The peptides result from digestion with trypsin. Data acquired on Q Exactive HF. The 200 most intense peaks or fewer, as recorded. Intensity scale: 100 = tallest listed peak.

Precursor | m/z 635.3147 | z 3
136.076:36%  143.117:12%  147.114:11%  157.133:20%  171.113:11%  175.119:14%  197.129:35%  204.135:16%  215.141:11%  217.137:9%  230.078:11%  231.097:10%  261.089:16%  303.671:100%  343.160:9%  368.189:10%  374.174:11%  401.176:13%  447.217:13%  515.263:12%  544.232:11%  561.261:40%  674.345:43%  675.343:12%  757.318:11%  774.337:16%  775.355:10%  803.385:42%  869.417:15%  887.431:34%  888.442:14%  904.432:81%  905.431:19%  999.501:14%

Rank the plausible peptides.
TGNQIMELLTELNNEGK
Confidence: 0.90

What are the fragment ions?
147.114 -> y1 | 197.129 -> int(LT-H2O) | 204.135 -> y2 | 215.141 -> int(LT) | 231.097 -> int(TE) | 261.089 -> int(ME) | 374.174 -> int(IME) | 401.176 -> b4 | 447.217 -> y4 | 544.232 -> y5-NH3 | 561.261 -> y5 | 674.345 -> y6 | 675.343 -> y6 isotope | 757.318 -> b7-NH3 | 774.337 -> b7 | 803.385 -> y7 | 869.417 -> b8-H2O | 887.431 -> b8 | 888.442 -> b8 isotope | 904.432 -> y8 | 905.431 -> y8 isotope | 999.501 -> y9-H2O

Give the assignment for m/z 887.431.
The identity of the m/z 887.431 peak is b8: the first 8 residues (TGNQIMEL), charge 1+.